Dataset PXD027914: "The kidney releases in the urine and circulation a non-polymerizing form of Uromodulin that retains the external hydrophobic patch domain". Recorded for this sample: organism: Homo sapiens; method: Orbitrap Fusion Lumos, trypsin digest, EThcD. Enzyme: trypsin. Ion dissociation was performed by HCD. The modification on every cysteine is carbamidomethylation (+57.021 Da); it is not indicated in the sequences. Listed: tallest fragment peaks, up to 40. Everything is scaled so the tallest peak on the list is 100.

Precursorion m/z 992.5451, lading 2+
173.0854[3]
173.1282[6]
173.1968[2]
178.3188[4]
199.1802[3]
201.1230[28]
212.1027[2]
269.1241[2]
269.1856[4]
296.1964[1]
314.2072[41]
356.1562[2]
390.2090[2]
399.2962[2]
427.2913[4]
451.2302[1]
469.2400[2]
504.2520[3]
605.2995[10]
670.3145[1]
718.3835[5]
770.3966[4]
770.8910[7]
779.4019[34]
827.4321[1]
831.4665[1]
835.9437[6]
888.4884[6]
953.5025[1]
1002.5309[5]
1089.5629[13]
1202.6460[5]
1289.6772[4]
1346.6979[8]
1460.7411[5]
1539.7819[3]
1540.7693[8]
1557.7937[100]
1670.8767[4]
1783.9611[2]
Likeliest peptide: TVIIPNGSLSNGLITNTNR - 65%; else TVIIPNGSLSNGIITNTNR - 25%; else TVILPNGSLSNGIITNTNR - 10%
Leucine and isoleucine cannot be told apart here.
Annotation (top candidate):
173.0854[3] = unknown
173.1282[6] = a2
173.1968[2] = unknown
178.3188[4] = unknown
199.1802[3] = unknown
201.1230[28] = b2
212.1027[2] = int PN
269.1241[2] = int PNG
269.1856[4] = unknown
296.1964[1] = b3-H2O
314.2072[41] = b3
356.1562[2] = int PNGS
390.2090[2] = y3
399.2962[2] = a4
427.2913[4] = b4
451.2302[1] = unknown
469.2400[2] = int PNGSL
504.2520[3] = y4
605.2995[10] = y5
670.3145[1] = unknown
718.3835[5] = y6
770.3966[4] = y15-H2O²⁺
770.8910[7] = y15-NH3²⁺
779.4019[34] = y15²⁺
827.4321[1] = y16-NH3²⁺
831.4665[1] = y7
835.9437[6] = y16²⁺
888.4884[6] = y8
953.5025[1] = unknown
1002.5309[5] = y9
1089.5629[13] = y10
1202.6460[5] = y11
1289.6772[4] = y12
1346.6979[8] = y13
1460.7411[5] = y14
1539.7819[3] = y15-H2O
1540.7693[8] = y15-NH3
1557.7937[100] = y15
1670.8767[4] = y16
1783.9611[2] = y17